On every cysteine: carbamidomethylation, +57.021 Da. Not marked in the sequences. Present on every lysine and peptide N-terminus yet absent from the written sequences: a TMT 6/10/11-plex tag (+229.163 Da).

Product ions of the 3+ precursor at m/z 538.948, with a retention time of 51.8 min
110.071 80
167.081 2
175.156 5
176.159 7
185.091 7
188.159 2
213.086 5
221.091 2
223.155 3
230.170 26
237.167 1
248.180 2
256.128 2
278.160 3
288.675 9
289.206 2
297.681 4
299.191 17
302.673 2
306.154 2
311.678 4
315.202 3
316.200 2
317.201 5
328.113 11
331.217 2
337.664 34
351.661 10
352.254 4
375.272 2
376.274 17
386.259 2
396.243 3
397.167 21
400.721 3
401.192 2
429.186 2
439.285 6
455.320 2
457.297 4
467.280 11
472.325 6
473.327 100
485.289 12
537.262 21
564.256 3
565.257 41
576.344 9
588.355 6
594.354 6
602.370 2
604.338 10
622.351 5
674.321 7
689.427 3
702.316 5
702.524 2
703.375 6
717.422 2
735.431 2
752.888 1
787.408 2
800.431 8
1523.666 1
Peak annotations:
mz,ion
110.071,imm H
185.091,int. PD-28
213.086,int. PD
230.170,whole tag
237.167,y2^2
302.673,b4-98^2
306.154,int. PAH
328.113,int. PDD
351.661,b4^2
376.274,y1
396.243,b2-98
397.167,b1
400.721,y5^2
455.320,y2-18
467.280,b3-98
473.327,y2
537.262,a3
565.257,b3
588.355,y3
604.338,b4-98
674.321,a4
702.316,b4
703.375,y4
717.422,b5-98
800.431,y5
Top hit: S[Phospho]PAHLPDDPK
Conf.: 99%
Modified residues: phosphorylation on S1
Chemical formula: C63[13C]8H114N15[15N]2O23P
Monoisotopic mass: 1613.8220 Da
Share of listed intensity explained: 69%
Source protein: La-related protein 4B (LARP4B, Q92615)
Precursor neutral mass: 1613.822 Da
Residues whose order the peaks leave open: P2-A3

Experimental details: Organism: Homo sapiens. Sample conditions: material: biliary tract cancer cells; strain: KKU-055; time: 30 min; extract: Fe(III)-IMAC phosphopeptide enrichment. The sample was digested using trypsin. Instrument: Q Exactive.